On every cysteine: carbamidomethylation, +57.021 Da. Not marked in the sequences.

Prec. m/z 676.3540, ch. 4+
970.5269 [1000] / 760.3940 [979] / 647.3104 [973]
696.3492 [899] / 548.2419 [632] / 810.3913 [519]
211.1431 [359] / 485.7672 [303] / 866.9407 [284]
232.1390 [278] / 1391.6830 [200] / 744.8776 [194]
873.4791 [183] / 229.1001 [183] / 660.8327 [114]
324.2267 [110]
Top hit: FSKTEVHYGSALAPMLPILVSNDGR
Est. probability: 90%
Formula: C121H192N32O36S; Share of listed intensity explained: 100%; Protein: Outer-membrane porin E (oprE, Q88R99); Location: 122-146; Species: Pseudomonas putida; Residues the ladder does not order: F1-L12, S21-D23, G24-R25
Fragment ions: 211.1431 int. LP, 229.1001 int. PM, 232.1390 y2, 324.2267 int. LPI, 485.7672 y9 2+, 548.2419 y5, 647.3104 y6, 660.8327 b12 2+, 696.3492 b13 2+, 744.8776 b14 2+, 760.3940 y7, 810.3913 b15 2+, 866.9407 b16 2+, 873.4791 y8, 970.5269 y9, 1391.6830 b13

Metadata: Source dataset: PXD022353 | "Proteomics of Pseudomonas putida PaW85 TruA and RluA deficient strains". The biological material was derived from Pseudomonas putida KT2440. Experimental condition: strain: PaW85 (KT2440 isogenic); material: whole cells; genotype: wild type; medium: M9 glucose + casamino acids; time: mid-log phase. For digestion, trypsin was used. Instrument: LTQ Orbitrap XL.